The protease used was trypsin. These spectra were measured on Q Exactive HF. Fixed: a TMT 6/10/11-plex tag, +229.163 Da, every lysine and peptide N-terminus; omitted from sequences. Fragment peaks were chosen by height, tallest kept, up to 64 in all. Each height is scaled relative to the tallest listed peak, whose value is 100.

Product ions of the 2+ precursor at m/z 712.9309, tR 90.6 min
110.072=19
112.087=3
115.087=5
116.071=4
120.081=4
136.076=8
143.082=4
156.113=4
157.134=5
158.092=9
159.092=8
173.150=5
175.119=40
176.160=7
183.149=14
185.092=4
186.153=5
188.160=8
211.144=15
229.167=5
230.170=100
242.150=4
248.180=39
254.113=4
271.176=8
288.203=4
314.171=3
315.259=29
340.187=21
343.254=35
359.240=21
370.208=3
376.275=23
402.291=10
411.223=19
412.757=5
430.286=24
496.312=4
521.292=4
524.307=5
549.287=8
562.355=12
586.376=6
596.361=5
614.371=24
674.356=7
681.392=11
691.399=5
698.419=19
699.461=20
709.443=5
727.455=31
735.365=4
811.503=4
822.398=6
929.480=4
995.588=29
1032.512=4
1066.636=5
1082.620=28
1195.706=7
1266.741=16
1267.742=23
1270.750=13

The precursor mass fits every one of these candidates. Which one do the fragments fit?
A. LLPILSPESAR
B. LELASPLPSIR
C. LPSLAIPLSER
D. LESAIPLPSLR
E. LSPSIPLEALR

Choice E, LSPSIPLEALR.

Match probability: 0.99
Peak annotations:
112.087,imm. R-NH3
158.092,y1-NH3
175.119,y1
183.149,int IP-CO
185.092,int SP
211.144,int IP
230.170,tag ion
271.176,y2-NH3
288.203,y2
314.171,int LEA
315.259,a1
340.187,int PLE
343.254,b1
359.240,y3
402.291,a2
411.223,int PLEA
430.286,b2
524.307,int PLEAL
586.376,a4
596.361,b4-H2O
614.371,b4
681.392,y6-NH3
698.419,y6
699.461,a5
709.443,b5-H2O
727.455,b5
811.503,y7
995.588,y9
1066.636,b8
1082.620,y10